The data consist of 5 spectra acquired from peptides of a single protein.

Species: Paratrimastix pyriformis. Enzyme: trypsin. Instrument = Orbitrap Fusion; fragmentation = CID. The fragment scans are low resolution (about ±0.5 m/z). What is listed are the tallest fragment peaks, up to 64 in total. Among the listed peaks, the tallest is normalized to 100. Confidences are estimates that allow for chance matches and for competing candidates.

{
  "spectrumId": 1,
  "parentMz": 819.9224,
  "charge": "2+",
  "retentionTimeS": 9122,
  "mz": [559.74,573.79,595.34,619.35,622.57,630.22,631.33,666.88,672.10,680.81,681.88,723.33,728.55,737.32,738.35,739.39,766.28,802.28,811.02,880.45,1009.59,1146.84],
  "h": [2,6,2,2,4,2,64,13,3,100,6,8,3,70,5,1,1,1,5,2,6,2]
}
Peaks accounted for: 573.79 (b7^2) | 619.35 (b3) | 631.33 (b8^2) | 680.81 (b9^2) | 737.32 (b10^2) | 811.02 (precursor-H2O^2) | 880.45 (b5) | 1009.59 (b6)
Peptide call: [+229.1629]-LFEFNEHDVLF - firm, 99%

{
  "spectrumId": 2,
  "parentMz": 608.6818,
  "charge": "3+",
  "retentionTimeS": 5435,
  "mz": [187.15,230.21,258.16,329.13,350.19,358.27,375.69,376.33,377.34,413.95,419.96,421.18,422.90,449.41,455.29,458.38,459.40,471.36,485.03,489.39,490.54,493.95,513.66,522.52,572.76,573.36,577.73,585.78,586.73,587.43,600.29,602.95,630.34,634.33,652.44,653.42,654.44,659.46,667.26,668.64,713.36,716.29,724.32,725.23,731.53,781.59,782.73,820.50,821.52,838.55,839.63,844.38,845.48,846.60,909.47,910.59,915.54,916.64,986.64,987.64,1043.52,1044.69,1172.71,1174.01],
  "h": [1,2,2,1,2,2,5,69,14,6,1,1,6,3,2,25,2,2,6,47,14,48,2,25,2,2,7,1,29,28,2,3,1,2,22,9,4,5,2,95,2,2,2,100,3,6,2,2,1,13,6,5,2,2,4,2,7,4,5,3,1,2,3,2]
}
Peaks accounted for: 376.33 (y1) | 377.34 (y1 iso1) | 413.95 (b7-H2O^2) | 422.90 (b7^2) | 449.41 (b8-H2O^2) | 455.29 (y6^2) | 458.38 (b8^2) | 471.36 (y2-H2O) | 489.39 (y2) | 490.54 (y2 iso1) | 493.95 (b9^2) | 522.52 (b10^2) | 573.36 (b4) | 586.73 (b11^2) | 630.34 (b5) | 652.44 (y3) | 653.42 (y3 iso1) | 659.46 (b12-H2O^2) | 668.64 (b12^2) | 713.36 (b6-H2O) | 725.23 (b13^2) | 731.53 (b6) | 781.59 (y4) | 782.73 (y4 iso1) | 838.55 (y5) | 839.63 (y5 iso1) | 844.38 (b7) | 845.48 (b7 iso1) | 909.47 (y6) | 910.59 (y6 iso1) | 915.54 (b8) | 916.64 (b8 iso1) | 986.64 (b9) | 987.64 (b9 iso1) | 1172.71 (b11)
Peptide call: [+229.1629]-QGSAGTLAAGEYLK[+229.1629] - firm, 99%

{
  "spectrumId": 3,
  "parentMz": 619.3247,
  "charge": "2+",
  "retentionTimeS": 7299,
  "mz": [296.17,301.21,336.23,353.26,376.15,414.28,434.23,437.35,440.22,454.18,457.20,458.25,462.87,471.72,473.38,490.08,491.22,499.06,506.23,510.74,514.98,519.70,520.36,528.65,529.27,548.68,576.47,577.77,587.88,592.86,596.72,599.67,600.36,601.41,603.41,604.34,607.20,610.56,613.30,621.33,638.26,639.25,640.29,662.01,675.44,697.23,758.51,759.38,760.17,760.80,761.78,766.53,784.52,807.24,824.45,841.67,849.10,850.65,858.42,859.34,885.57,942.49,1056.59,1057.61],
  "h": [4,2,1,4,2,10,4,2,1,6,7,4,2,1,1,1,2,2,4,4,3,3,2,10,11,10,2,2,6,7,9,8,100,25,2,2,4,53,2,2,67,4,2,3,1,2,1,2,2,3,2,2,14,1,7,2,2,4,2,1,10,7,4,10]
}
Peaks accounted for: 296.17 (y2) | 353.26 (y3) | 414.28 (b2) | 454.18 (y4) | 600.36 (b3) | 601.41 (b3 iso1) | 610.56 (precursor-H2O^2) | 638.26 (y6) | 639.25 (y6 iso1) | 766.53 (b5-H2O) | 784.52 (b5) | 824.45 (y7) | 885.57 (b6) | 942.49 (b7) | 1056.59 (b8)
Peptide call: [+229.1629]-ALWPSTGNY - firm, 99%

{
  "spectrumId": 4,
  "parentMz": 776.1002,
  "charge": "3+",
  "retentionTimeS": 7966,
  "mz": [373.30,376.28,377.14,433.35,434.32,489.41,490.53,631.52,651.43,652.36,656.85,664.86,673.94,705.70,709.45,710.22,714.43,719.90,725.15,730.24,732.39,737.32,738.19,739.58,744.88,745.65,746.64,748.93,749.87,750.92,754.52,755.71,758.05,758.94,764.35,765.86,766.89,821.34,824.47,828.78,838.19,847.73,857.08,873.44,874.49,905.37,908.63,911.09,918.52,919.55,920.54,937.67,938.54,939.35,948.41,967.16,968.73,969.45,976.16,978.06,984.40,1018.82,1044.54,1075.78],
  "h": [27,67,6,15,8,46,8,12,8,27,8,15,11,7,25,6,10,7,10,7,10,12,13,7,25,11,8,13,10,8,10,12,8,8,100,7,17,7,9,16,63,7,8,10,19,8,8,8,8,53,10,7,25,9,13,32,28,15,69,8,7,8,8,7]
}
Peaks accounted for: 376.28 (y1) | 377.14 (y1 iso1) | 489.41 (y2) | 490.53 (y2 iso1) | 631.52 (b6) | 652.36 (y3) | 664.86 (b14-H2O^2) | 673.94 (b14^2) | 705.70 (y12^2) | 709.45 (b15^2) | 714.43 (b7-H2O) | 732.39 (b7) | 744.88 (b16^2) | 764.35 (b17-H2O^2 or y4-NH3) | 838.19 (b18^2) | 905.37 (y16^2) | 919.55 (b19^2) | 967.16 (b20-H2O^2) | 976.16 (b20^2)
Peptide call: LSGIFLTQGSAGTLAAGEYLK[+229.1629] - firm, 99%

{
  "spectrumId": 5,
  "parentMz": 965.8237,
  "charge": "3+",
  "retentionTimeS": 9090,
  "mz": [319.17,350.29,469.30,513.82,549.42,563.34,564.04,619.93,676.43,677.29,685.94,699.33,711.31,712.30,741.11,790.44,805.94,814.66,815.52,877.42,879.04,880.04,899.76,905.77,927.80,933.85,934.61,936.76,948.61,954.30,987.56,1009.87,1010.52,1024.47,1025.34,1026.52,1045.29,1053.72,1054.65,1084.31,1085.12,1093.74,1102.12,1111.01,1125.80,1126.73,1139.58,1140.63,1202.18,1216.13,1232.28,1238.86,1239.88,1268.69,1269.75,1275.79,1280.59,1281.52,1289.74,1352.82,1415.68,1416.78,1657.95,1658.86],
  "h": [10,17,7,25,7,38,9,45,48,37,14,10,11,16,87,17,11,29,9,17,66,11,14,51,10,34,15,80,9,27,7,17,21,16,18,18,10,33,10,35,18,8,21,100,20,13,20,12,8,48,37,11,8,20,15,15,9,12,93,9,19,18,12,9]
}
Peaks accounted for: 319.17 (y2) | 350.29 (b4^2) | 469.30 (b2-H2O) | 513.82 (b7^2) | 563.34 (b8^2) | 619.93 (b9^2) | 676.43 (y5) | 699.33 (b4 or y11-H2O^2) | 741.11 (b11^2) | 790.44 (y6) | 814.66 (b12^2) | 877.42 (y7) | 879.04 (b13^2) | 905.77 (b21^3) | 927.80 (b14-H2O^2) | 936.76 (b14^2) | 1024.47 (y8) | 1053.72 (b16^2) | 1111.01 (b17^2) | 1125.80 (b8) | 1126.73 (b8 iso1) | 1139.58 (y9) | 1140.63 (y9 iso1) | 1238.86 (b9) | 1239.88 (b9 iso1) | 1268.69 (y10) | 1269.75 (y10 iso1) | 1352.82 (b10) | 1415.68 (y11) | 1416.78 (y11 iso1) | 1657.95 (y13) | 1658.86 (y13 iso1)
Peptide call: [+229.1629]-TRPDEVVVLNQFEDFSNPLFHY - firm, 99%

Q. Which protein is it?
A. Trehalase (PAPYR_6111, A0ABQ8UFV5).

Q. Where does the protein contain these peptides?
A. ALWPSTGNY (705-713), TRPDEVVVLNQFEDFSNPLFHY (774-795), LSGIFLTQGSAGTLAAGEYLK (816-836), QGSAGTLAAGEYLK (823-836), LFEFNEHDVLF (942-952).

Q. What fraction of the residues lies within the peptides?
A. Sequence coverage: 63/1071 residues, 6%.